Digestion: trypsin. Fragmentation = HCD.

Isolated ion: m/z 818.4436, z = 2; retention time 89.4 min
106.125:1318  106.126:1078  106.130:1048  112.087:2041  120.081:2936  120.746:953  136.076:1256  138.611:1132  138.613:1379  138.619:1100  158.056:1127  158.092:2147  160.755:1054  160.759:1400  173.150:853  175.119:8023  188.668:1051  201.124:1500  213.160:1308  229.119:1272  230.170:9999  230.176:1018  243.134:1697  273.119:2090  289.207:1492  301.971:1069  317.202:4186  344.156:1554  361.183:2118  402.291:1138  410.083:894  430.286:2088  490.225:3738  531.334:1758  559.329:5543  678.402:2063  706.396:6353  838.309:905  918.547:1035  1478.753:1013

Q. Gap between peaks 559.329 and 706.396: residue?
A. The gap equals 147.067 and corresponds to phenylalanine (F), which has a residue mass of 147.068.

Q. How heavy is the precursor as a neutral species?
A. The neutral mass is 1634.873 Da, from (m/z − 1.00728) × 2.

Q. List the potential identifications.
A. {"(tmt)-SLEFLVLDEADR": "99%"}

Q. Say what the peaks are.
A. imm. R-NH3 112.087, imm. F 120.081, y1-NH3 158.092, y1 175.119, LD-CO internal 201.124, LV internal 213.160, LD internal 229.119, cleaved tag 230.170, LE internal 243.134, y2-NH3 273.119, a1 289.207, b1 317.202, y3-NH3 344.156, y3 361.183, a2 402.291, b2 430.286, y4 490.225, a3 531.334, b3 559.329, a4 678.402, b4 706.396, b6 918.547

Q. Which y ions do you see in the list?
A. y1, y3 and y4.